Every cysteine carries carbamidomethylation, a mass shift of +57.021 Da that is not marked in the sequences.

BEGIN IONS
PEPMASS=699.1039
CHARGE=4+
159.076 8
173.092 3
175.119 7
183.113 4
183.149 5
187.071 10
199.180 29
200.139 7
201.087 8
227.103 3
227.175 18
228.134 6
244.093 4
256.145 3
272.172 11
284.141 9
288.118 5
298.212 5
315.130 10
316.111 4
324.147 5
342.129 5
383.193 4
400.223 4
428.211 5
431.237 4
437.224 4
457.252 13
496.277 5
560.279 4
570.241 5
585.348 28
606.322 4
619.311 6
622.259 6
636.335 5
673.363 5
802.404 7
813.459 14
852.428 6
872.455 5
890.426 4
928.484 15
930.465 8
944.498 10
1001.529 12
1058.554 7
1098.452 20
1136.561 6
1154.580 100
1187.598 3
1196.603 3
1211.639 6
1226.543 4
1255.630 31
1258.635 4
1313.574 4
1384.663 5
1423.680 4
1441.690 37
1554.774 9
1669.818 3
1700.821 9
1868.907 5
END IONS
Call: WHLAQQQAIQTTEAEKQELEQQR
Reliability: fairly high
PTMs: none
Precursor error: +0.8 ppm
Residues the ladder does not order: W1-H2, A4-Q5, Q6-E13
Fragment assignments:
y(14)-NH3 1700.821
y(7) 930.465
y(6) 802.404
y(8) 1058.554
y(1) 175.119
b(5) 636.335
b(2) 324.147
y(5) 673.363
y(4) 560.279
b(3) 437.224
y(10) 1258.635
y(3) 431.237
y(9) 1187.598

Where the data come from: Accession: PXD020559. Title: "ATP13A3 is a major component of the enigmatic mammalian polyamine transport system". The sample comes from Cricetulus griseus. Enzyme used for proteolysis: trypsin. Instrument = Q Exactive HF. Fragments with a clear isotope pattern were recalculated as singly charged ions.